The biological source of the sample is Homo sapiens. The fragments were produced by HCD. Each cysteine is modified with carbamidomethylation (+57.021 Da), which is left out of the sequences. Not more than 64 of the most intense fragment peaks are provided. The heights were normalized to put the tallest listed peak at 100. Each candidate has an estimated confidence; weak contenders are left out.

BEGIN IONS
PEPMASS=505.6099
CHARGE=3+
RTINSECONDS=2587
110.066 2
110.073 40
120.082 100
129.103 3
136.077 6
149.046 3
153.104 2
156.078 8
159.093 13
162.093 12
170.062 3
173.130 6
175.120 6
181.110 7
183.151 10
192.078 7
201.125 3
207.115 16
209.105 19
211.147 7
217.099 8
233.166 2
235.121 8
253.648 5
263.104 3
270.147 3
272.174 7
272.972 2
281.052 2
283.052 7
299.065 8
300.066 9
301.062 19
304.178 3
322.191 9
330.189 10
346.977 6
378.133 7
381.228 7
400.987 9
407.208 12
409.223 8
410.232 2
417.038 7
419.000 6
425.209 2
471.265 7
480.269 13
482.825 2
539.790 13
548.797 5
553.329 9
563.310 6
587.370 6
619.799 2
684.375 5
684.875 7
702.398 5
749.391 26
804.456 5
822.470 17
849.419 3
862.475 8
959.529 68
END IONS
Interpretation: FSLAHPLWRPPGH, 99%
Formula: C73H103N21O15
Bonds covered: 8 of 12
From protein: Autophagy-related protein 9B (ATG9B, Q674R7)
Order not fixed by the main ion series: S2-A4, P10-G12
Matched peaks: 110.073 -> imm. H, 120.082 -> imm. F, 156.078 -> y1, 159.093 -> imm. W, 173.130 -> int SL-CO, 181.110 -> int AH-CO, 183.151 -> int PL-CO, 201.125 -> int SL, 207.115 -> a2, 209.105 -> int AH, 211.147 -> int PL, 217.099 -> b2-H2O, 235.121 -> int HP, 322.191 -> int LAH, 407.208 -> y4, 409.223 -> int SLAH, 480.269 -> y8^2+, 548.797 -> y9^2+, 553.329 -> int PLWR, 563.310 -> y5, 684.375 -> y12^2+, 684.875 -> y12^2+ M+1, 749.391 -> y6, 862.475 -> y7, 959.529 -> y8